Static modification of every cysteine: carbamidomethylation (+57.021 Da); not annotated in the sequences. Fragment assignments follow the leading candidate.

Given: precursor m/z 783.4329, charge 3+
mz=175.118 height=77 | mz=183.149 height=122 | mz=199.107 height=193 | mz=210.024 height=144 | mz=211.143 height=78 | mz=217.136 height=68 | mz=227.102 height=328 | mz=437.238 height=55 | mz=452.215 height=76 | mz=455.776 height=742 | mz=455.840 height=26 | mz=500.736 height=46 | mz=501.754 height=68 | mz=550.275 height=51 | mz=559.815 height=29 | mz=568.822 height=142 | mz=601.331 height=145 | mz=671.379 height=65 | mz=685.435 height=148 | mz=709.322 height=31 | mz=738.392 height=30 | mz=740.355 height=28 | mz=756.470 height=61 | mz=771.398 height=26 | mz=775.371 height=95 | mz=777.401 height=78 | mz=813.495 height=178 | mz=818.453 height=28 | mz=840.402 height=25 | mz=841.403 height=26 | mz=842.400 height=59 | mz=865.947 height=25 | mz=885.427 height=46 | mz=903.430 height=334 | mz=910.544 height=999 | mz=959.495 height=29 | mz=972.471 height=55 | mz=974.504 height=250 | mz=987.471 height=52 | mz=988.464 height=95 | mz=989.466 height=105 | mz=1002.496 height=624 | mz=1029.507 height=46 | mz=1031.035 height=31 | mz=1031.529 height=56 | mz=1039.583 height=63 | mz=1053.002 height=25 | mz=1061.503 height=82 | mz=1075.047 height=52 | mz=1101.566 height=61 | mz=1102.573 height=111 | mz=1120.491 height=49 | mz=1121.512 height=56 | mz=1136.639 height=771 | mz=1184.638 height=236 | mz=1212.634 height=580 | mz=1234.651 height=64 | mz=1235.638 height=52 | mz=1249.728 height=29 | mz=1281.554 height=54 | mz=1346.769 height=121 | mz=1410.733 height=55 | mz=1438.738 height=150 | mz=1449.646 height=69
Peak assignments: 175.118 = y1 | 183.149 = PL-CO internal | 199.107 = PE-CO internal | 211.143 = PL internal | 227.102 = PE internal | 437.238 = PLPE internal | 452.215 = b7++ | 455.776 = y9++ | 501.754 = b8++ | 550.275 = b9++ | 559.815 = y11-H2O++ | 568.822 = y11++ | 685.435 = y6 | 756.470 = y7 | 775.371 = b6 | 813.495 = y8 | 885.427 = b7-H2O | 903.430 = b7 | 910.544 = y9 | 974.504 = b18++ | 1002.496 = b8 | 1031.035 = b19++ | 1031.529 = b19++ isotope | 1039.583 = y10 | 1136.639 = y11 | 1184.638 = a10 | 1212.634 = b10 | 1249.728 = y12 | 1346.769 = y13 | 1410.733 = a12 | 1438.738 = b12
Best candidate: DNFRIEQVPLPEPGAGQVLLR
Conf.: very high
Formula: C105H170N30O31; Precursor mass error: +5.1 ppm; Explained intensity: 78%; Backbone bonds with an ion: 13 of 20; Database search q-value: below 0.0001; Source protein: Enoyl reductase (ER) domain-containing protein (PA2197, Q9I1S0); Position in protein: 24-44; Species: Pseudomonas aeruginosa; Observed mass: 2347.277 Da

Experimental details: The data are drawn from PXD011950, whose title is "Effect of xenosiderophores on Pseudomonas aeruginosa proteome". organism=Pseudomonas aeruginosa PAO1. Cells lysed by sonication; protein precipitated with ammonium acetate in methanol, reduced, alkylated and digested with trypsin; nanoLC-MS/MS on an EASY-nLC 1000 with a Q Exactive Plus, label-free shotgun proteomics. enzyme=trypsin.